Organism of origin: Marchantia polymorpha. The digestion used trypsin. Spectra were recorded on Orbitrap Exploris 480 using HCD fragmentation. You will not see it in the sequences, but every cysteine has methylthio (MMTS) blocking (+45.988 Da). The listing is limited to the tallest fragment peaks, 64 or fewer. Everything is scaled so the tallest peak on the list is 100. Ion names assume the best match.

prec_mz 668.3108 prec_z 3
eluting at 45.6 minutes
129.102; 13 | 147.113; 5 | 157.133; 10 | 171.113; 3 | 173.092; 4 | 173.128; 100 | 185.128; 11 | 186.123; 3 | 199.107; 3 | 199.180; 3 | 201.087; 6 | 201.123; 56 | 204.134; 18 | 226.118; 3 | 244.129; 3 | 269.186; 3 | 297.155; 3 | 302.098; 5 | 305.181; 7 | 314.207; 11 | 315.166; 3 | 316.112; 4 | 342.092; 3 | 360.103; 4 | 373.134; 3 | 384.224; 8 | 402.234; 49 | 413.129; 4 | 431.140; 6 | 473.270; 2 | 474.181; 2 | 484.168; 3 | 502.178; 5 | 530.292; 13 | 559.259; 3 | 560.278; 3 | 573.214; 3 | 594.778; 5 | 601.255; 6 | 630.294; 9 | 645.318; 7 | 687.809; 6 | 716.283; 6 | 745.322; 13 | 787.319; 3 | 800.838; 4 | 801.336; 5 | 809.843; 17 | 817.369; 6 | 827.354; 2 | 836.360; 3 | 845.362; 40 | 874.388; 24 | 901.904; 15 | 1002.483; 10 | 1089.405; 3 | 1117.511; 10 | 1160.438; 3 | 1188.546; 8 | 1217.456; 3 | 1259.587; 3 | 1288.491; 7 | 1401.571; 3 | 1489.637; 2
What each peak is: 147.113 is y1 | 204.134 is y2 | 305.181 is y3 | 402.234 is y4 | 473.270 is y5 | 530.292 is y6 | 645.318 is y7 | 817.369 is y9 | 874.388 is y10 | 1002.483 is y11 | 1117.511 is y12 | 559.259 is y12++ | 1188.546 is y13 | 594.778 is y13++ | 1259.587 is y14 | 630.294 is y14++ | 687.809 is y15++ | 1489.637 is y16 | 745.322 is y16++ | 809.843 is y17++ | 845.362 is y18++ | 901.904 is y19++ | 201.123 is b2 | 314.207 is b3 | 129.102 is y1-H2O | 186.123 is y2-H2O | 384.224 is y4-H2O | 800.838 is y17-H2O++ | 836.360 is y18-H2O++ | 173.128 is a2 | 157.133 is int IA-CO | 171.113 is int PT-CO | 173.092 is int AE-CO | 185.128 is int IA | 199.107 is int PT | 201.087 is int AE | 226.118 is int GAP | 244.129 is int DK | 302.098 is int DDA | 315.166 is int ADK | 316.112 is int AED | 342.092 is int EDD-H2O | 360.103 is int EDD | 373.134 is int DDAA | 431.140 is int AEDD | 801.336 is y17-H2O++ M+1
Proposed sequence: SLIAEDDAADKGGDDGAPTGK - 0.99
Chemical formula: C81H131N23O36; Theoretical neutral mass: 2001.9127 Da; Precursor mass error: -1.1 ppm; Share of listed intensity explained: 89%; Bonds covered: 18 of 20; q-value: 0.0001; Protein match: C2H2-type domain-containing protein (AXG93_2294s1380, A0A176WEI8); Protein's organism: Marchantia polymorpha